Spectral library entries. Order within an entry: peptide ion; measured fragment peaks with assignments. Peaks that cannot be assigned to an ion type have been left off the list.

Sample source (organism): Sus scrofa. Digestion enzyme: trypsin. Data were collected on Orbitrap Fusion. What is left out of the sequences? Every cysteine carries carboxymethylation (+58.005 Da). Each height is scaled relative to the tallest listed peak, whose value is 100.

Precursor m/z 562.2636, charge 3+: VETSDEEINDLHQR
175.119 -> 13 y1
201.123 -> 100 a2
229.118 -> 69 b2
245.077 -> 9 internal-DE
303.178 -> 31 y2
304.114 -> 6 internal-TSD
330.168 -> 6 b3
374.120 -> 8 internal-DEE
391.699 -> 7 y6^2+
433.156 -> 7 internal-ETSD
440.237 -> 37 y3
448.242 -> 11 y7^2+
461.151 -> 10 internal-SDEE
480.221 -> 6 internal-NDLH
512.762 -> 10 y8^2+
553.319 -> 24 y4
556.265 -> 9 precursor-H2O^3+
556.597 -> 13 precursor-H2O^3+ isotope
568.276 -> 9 y9-H2O^2+
577.284 -> 17 y9^2+
626.287 -> 6 y10-NH3^2+
634.796 -> 28 y10^2+
668.346 -> 23 y5
678.314 -> 37 y11^2+
719.830 -> 10 y12-H2O^2+
720.327 -> 20 y12-NH3^2+
728.837 -> 99 y12^2+
765.364 -> 6 y6-NH3
782.390 -> 81 y6
784.359 -> 27 y13-H2O^2+
793.361 -> 23 y13^2+
895.472 -> 44 y7
1024.515 -> 29 y8
1153.561 -> 13 y9
1268.586 -> 12 y10
Confidence in the match: almost certain